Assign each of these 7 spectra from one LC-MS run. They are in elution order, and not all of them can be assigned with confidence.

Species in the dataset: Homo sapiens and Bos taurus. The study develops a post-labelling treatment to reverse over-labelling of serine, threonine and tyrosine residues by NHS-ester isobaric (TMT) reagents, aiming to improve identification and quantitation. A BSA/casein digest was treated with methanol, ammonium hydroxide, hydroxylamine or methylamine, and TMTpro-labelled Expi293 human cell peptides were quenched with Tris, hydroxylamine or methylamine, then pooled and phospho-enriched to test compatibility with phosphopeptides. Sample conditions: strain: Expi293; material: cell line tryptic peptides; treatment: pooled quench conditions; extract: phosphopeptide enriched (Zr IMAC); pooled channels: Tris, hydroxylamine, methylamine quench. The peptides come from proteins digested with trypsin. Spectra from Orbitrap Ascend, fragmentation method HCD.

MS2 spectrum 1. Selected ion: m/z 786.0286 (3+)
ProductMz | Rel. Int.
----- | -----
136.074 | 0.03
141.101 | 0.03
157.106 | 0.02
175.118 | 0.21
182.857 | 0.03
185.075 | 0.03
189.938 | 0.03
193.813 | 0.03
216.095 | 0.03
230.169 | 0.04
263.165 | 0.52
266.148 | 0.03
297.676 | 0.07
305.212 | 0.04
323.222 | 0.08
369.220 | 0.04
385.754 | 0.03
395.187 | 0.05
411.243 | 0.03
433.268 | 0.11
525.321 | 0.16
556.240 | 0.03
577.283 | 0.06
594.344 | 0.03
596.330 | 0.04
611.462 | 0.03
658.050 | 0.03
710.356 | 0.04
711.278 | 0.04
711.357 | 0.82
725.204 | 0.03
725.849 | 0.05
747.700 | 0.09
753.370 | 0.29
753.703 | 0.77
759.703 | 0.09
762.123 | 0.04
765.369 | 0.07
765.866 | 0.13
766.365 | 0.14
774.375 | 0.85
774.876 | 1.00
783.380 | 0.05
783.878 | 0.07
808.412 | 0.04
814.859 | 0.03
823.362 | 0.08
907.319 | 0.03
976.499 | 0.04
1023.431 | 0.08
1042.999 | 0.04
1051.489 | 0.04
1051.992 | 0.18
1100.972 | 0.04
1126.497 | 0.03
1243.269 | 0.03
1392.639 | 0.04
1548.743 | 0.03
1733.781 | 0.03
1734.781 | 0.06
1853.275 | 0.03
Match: [+304.2071]-QYDPPAESQQSES[+79.9663]PPRR (near certain)
PTMs: a TMTpro tag on the N-terminus and phosphorylation on S13; Theoretical neutral mass: 2355.0817 Da; Bond coverage: 7 of 16; Neutral mass: 2355.064 Da
Labelled peaks: 175.12 (y(1)); 525.32 (y(4)); 263.17 (y(4)++); 823.36 (y(14)++); 433.27 (b(1)); 596.33 (b(2)); 711.36 (b(3)); 808.41 (b(4)); 976.50 (b(6)); 157.11 (y(1)-H2O); 411.24 (y(3)-NH3); 594.34 (y(5)-H3PO4); 297.68 (y(5)-H3PO4++); 577.28 (y(10)-H3PO4++); 725.85 (y(13)-H3PO4++); 774.38 (y(14)-H3PO4++); 814.86 (y(14)-NH3++); 1733.78 (b(13)-H3PO4); 753.37 (parent-H3PO4+++); 216.10 (internal SQ); 266.15 (internal PPA); 395.19 (internal PPAE); 136.07 (immonium Y); 305.21 (tag ion); 753.70 (parent-H3PO4+++ 13C); 774.88 (y(14)-H3PO4++ 13C); 1734.78 (b(13)-H3PO4 13C)

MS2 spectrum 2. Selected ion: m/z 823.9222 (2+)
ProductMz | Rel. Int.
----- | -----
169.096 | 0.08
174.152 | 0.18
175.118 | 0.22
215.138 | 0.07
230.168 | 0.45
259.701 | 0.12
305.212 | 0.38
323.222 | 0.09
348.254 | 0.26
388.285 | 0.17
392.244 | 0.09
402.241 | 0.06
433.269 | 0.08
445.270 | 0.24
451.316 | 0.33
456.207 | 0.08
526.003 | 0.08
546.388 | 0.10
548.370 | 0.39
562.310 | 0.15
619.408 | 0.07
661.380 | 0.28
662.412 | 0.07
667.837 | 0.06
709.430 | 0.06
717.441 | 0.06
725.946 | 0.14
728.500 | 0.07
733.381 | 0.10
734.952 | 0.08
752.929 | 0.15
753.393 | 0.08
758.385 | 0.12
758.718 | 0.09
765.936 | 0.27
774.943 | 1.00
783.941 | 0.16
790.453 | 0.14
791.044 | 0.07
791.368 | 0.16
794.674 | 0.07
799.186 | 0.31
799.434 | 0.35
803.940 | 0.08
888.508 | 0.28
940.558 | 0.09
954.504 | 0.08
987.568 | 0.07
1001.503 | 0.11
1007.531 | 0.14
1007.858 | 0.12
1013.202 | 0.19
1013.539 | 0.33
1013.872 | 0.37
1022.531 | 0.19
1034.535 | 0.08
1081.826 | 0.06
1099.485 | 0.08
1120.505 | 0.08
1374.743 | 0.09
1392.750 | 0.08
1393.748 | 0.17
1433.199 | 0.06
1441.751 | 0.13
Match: [+304.2071]-STS[+79.9663]VPENPK[+304.2071] (likely); [+304.2071]-ST[+79.9663]SVPENPK[+304.2071] (long shot)
Neutral mass: 1645.830 Da
Labelled peaks (top candidate): 451.32 (y(1)); 548.37 (y(2)); 662.41 (y(3)); 888.51 (y(5)); 987.57 (y(6)); 392.24 (b(1)); 1099.49 (b(7)); 562.31 (b(3)-H3PO4); 661.38 (b(4)-H3PO4); 774.94 (parent-H3PO4++); 305.21 (tag ion)

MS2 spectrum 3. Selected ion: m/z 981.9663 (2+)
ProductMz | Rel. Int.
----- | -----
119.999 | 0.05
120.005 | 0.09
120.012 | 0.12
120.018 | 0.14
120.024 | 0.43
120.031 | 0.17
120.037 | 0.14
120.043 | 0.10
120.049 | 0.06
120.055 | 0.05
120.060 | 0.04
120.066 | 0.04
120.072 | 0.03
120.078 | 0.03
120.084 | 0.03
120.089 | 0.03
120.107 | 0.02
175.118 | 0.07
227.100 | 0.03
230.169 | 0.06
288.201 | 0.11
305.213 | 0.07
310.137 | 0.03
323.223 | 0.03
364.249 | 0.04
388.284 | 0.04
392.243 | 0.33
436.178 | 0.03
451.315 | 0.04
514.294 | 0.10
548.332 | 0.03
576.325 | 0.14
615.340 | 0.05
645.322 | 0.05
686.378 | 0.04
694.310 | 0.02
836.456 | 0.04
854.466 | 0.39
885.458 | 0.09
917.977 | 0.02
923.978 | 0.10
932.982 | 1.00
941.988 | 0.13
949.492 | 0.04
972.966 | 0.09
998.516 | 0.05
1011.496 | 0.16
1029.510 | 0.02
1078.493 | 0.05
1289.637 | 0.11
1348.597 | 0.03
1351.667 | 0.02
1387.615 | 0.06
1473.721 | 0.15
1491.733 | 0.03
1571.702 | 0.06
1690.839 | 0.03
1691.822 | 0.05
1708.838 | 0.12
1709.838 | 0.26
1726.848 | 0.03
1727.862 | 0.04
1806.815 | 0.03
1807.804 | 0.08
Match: [+304.2071]-SPSPPDGS[+79.9663]PAATPEIR (near certain)
PTMs: a TMTpro tag on the N-terminus and phosphorylation on S8; Theoretical neutral mass: 1961.9420 Da; Bond coverage: 9 of 15; Neutral mass: 1961.918 Da
Labelled peaks: 175.12 (y(1)); 288.20 (y(2)); 514.29 (y(4)); 615.34 (y(5)); 686.38 (y(6)); 854.47 (y(8)); 1078.49 (y(10)); 1387.62 (y(13)); 694.31 (y(13)++); 1571.70 (y(15)); 392.24 (b(1)); 576.33 (b(3)); 885.46 (b(6)); 1348.60 (b(11)); 836.46 (y(8)-H2O); 1289.64 (y(13)-H3PO4); 645.32 (y(13)-H3PO4++); 1473.72 (y(15)-H3PO4); 1011.50 (b(8)-H3PO4); 1351.67 (b(12)-H3PO4); 1690.84 (b(15)-H3PO4); 364.25 (a(1)); 548.33 (a(3)); 932.98 (parent-H3PO4++); 972.97 (parent-H2O++); 227.10 (internal PE); 310.14 (internal PPD); 305.21 (tag ion)

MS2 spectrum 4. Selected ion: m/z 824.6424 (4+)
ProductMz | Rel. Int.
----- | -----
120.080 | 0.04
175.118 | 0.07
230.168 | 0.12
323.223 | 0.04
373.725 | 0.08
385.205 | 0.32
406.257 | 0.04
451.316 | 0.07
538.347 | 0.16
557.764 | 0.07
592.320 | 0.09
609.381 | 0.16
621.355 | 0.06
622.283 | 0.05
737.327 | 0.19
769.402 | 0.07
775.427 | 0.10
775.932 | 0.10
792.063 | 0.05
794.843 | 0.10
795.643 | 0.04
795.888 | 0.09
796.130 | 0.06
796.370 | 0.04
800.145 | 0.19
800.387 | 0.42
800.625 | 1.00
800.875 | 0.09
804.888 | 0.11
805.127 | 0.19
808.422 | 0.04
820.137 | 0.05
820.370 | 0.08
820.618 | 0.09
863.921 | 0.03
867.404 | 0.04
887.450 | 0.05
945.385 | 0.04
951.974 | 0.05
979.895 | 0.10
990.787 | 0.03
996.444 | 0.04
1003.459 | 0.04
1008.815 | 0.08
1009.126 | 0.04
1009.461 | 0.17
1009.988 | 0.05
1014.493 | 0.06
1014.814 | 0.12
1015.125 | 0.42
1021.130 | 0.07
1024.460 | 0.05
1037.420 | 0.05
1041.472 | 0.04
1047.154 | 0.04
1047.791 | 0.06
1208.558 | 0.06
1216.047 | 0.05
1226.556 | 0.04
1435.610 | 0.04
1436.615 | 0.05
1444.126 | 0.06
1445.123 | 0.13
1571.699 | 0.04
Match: [+304.2071]-TS[+79.9663]SFTEQLDEGTPNRENASTHASK[+304.2071] (toss-up); [+304.2071]-TSS[+79.9663]FTEQLDEGTPNRENASTHASK[+304.2071] (long shot); [+304.2071]-TSSFT[+79.9663]EQLDEGTPNRENASTHASK[+304.2071] (long shot)
Neutral mass: 3294.540 Da
Labelled peaks (top candidate): 451.32 (y(1)); 538.35 (y(2)); 609.38 (y(3)); 373.73 (y(4)++); 808.42 (y(12)++); 887.45 (y(14)++); 951.97 (y(15)++); 406.26 (b(1)); 1024.46 (b(15)++); 800.15 (parent-H3PO4++++); 820.14 (parent-H2O++++); 120.08 (immonium F)

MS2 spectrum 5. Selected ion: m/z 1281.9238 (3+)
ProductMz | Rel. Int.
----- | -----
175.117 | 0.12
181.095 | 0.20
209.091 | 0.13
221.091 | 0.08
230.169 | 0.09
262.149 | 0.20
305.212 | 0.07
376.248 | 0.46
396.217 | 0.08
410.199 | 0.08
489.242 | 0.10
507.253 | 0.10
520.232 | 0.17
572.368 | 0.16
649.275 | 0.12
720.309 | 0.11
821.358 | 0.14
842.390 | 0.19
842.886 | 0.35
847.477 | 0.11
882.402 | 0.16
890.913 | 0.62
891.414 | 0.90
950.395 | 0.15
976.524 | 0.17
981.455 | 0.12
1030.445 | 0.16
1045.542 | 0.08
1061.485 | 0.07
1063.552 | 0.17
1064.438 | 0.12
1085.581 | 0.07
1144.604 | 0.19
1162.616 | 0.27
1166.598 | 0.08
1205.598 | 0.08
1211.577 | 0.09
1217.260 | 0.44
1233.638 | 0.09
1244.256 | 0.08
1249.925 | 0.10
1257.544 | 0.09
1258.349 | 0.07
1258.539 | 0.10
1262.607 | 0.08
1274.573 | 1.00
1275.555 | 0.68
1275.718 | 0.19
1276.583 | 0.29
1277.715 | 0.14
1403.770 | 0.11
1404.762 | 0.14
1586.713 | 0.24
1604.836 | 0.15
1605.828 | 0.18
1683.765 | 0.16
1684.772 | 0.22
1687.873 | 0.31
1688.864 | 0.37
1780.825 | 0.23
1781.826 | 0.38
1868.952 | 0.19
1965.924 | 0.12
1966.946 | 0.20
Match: [+304.2071]-APVSSTESVIQSNT[+79.9663]PT[+79.9663]PPPSQPLNETAEEESR (likely); [+304.2071]-APVSSTESVIQS[+79.9663]NTPT[+79.9663]PPPSQPLNETAEEESR (long shot)
Neutral mass: 3842.750 Da
Labelled peaks (top candidate): 175.12 (y(1)); 262.15 (y(2)); 520.23 (y(4)); 649.28 (y(5)); 720.31 (y(6)); 821.36 (y(7)); 950.40 (y(8)); 1064.44 (y(9)); 1274.57 (y(11)); 1586.71 (y(14)); 1683.77 (y(15)); 842.39 (y(15)++); 1780.83 (y(16)); 890.91 (y(16)++); 376.25 (b(1)); 572.37 (b(3)); 847.48 (b(6)); 976.52 (b(7)); 1063.55 (b(8)); 1162.62 (b(9)); 1275.72 (b(10)); 1403.77 (b(11)); 1604.84 (b(13)); 1257.54 (y(11)-NH3); 882.40 (y(16)-NH3++); 1045.54 (b(8)-H2O); 1144.60 (b(9)-H2O); 1687.87 (b(14)-H3PO4); 1965.92 (b(16)-H3PO4); 410.20 (internal PPSQ); 507.25 (internal PPPSQ); 305.21 (tag ion); 842.89 (y(15)++ 13C); 891.41 (y(16)++ 13C); 1258.54 (y(11)-NH3 13C); 1404.76 (b(11) 13C); 1605.83 (b(13) 13C); 1684.77 (y(15) 13C); 1688.86 (b(14)-H3PO4 13C); 1781.83 (y(16) 13C)

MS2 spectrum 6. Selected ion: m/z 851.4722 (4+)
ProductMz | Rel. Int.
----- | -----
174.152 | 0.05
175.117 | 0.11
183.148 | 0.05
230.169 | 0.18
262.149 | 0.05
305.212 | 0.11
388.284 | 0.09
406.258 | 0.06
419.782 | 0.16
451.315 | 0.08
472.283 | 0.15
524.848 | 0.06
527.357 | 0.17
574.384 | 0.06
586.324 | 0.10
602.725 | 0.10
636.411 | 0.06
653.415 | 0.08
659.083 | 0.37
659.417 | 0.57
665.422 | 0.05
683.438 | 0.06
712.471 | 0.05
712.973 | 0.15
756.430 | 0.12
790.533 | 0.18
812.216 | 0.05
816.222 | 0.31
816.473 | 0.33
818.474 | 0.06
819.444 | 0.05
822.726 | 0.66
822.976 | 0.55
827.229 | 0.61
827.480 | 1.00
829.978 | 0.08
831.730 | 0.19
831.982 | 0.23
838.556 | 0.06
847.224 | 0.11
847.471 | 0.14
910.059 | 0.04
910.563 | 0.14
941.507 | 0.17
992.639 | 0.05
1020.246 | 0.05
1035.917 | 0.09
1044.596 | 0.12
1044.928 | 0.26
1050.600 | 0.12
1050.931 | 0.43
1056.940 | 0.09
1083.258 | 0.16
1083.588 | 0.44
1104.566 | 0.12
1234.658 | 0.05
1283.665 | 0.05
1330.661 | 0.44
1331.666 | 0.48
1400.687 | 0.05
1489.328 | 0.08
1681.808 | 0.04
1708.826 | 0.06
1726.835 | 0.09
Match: [+304.2071]-TK[+304.2071]PIVK[+304.2071]PQTS[+79.9663]PEYGQGINPISR (very likely); [+304.2071]-TK[+304.2071]PIVK[+304.2071]PQT[+79.9663]SPEYGQGINPISR (long shot)
PTMs: a TMTpro tag on the N-terminus, a TMTpro tag on K2, a TMTpro tag on K6 and phosphorylation on S10; Theoretical neutral mass: 3401.8894 Da; Bond coverage: 13 of 21; Neutral mass: 3401.860 Da
Labelled peaks (top candidate): 175.12 (y(1)); 262.15 (y(2)); 472.28 (y(4)); 586.32 (y(5)); 756.43 (y(7)); 941.51 (y(9)); 1104.57 (y(10)); 1330.66 (y(12)); 406.26 (b(1)); 838.56 (b(2)); 419.78 (b(2)++); 524.85 (b(4)++); 574.38 (b(5)++); 790.53 (b(6)++); 527.36 (b(6)+++); 305.21 (tag ion); 1331.67 (y(12) 13C)

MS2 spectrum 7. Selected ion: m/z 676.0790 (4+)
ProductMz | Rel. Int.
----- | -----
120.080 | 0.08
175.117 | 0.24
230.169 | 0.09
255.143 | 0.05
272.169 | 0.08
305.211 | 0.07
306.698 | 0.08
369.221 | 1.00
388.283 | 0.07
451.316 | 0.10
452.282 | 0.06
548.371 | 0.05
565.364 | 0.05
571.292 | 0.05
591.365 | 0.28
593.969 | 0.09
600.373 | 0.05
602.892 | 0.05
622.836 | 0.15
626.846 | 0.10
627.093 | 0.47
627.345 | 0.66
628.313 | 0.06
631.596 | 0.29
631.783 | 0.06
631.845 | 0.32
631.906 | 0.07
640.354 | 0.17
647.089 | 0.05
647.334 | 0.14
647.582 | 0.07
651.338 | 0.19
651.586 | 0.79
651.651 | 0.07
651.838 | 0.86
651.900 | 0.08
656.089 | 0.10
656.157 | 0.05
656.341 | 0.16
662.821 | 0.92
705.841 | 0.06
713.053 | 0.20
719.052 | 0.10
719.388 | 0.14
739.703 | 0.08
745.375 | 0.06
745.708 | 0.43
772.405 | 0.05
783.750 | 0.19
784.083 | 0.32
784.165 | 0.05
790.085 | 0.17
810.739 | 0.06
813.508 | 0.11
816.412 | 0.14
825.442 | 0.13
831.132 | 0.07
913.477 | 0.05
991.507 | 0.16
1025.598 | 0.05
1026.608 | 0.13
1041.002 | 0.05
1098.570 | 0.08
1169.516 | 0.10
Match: [+304.2071]-FLMEC[+57.0215]RNS[+79.9663]PVTK[+304.2071]T[+79.9663]PPR (likely); [+304.2071]-FLMEC[+57.0215]RNS[+79.9663]PVT[+79.9663]K[+304.2071]TPPR (long shot)
Neutral mass: 2700.287 Da
Labelled peaks (top candidate): 175.12 (y(1)); 272.17 (y(2)); 369.22 (y(3)); 640.35 (y(8)++); 452.28 (b(1)); 565.36 (b(2)); 825.44 (b(4)); 571.29 (b(6)++); 628.31 (b(7)++); 255.14 (y(2)-NH3); 591.37 (y(8)-H3PO4++); 631.85 (y(8)-NH3++); 662.82 (b(8)-H3PO4++); 651.59 (parent-H3PO4++++); 120.08 (immonium F); 305.21 (tag ion); 651.84 (parent-H3PO4++++ 13C)